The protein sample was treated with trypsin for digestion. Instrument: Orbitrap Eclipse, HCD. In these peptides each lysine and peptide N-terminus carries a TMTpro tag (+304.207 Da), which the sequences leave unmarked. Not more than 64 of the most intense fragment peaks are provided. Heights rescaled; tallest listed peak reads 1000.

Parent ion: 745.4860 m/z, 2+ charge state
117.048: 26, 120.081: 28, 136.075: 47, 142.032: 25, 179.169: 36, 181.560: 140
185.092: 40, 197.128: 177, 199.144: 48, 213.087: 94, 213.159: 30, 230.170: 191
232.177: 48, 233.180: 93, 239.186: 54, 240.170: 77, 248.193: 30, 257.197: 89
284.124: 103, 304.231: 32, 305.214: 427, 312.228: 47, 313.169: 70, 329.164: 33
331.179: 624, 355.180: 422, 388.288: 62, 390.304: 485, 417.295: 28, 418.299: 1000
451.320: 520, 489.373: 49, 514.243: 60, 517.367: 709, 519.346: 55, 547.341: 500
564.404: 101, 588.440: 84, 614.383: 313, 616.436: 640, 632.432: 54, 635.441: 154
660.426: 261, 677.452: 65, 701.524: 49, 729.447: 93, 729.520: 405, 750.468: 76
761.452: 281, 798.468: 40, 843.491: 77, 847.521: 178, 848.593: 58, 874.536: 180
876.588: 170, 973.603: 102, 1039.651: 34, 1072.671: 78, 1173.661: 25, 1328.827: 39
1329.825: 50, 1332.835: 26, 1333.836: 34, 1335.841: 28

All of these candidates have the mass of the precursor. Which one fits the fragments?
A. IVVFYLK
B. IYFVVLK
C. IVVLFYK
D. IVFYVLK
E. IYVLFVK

IVVLFYK, option C. Count the b and y ions that match: 9 for A, 5 for B, 12 for C, 7 for D and 4 for E.

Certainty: confident
Assignments:
m/z 120.081: Imm-F
m/z 136.075: Imm-Y
m/z 199.144: int(VV)
m/z 213.159: int(VL)
m/z 305.214: intact tag
m/z 312.228: int(VVL)
m/z 390.304: a1+
m/z 418.299: b1+
m/z 451.320: y1+
m/z 489.373: a2+
m/z 517.367: b2+
m/z 588.440: a3+
m/z 614.383: y2+
m/z 616.436: b3+
m/z 701.524: a4+
m/z 729.520: b4+
m/z 761.452: y3+
m/z 848.593: a5+
m/z 874.536: y4+
m/z 876.588: b5+
m/z 973.603: y5+
m/z 1039.651: b6+
m/z 1072.671: y6+